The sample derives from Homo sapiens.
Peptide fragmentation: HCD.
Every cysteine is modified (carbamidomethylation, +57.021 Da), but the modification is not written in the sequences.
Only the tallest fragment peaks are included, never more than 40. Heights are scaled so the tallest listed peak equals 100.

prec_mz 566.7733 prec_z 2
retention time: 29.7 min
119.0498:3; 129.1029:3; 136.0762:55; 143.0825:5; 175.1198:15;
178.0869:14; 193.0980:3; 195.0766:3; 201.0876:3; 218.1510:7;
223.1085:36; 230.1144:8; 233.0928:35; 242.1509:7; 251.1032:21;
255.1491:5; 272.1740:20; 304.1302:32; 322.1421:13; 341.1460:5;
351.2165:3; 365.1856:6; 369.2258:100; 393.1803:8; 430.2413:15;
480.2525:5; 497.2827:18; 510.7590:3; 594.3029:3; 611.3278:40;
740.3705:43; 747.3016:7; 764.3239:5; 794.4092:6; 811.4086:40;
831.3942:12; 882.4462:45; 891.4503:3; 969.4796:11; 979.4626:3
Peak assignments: y3 369.2258 | imm(Y) 136.0762 | y8 882.4462 | y6 740.3705 | y7 811.4086 | y5 611.3278 | a2 223.1085 | b2-H2O 233.0928 | b3-H2O 304.1302 | b2 251.1032 | y2 272.1740 | y4 497.2827 | y1 175.1198 | b3 322.1421 | y9 969.4796 | b4 393.1803 | int(SAA) 230.1144 | b7-NH3 747.3016 | a4 365.1856 | b7 764.3239 | int(AA) 143.0825 | y2-NH3 255.1491 | y5-NH3 594.3029 | int(AE) 201.0876 | y3-H2O 351.2165
Peptide matches:
1) YSAAENQPPR | confident
Molecular formula: C48H73N15O17
Monoisotopic mass: 1131.5309 Da
Mass error: +1.0 ppm
Share of listed intensity explained: 86%
Cleavages seen: 9 of 9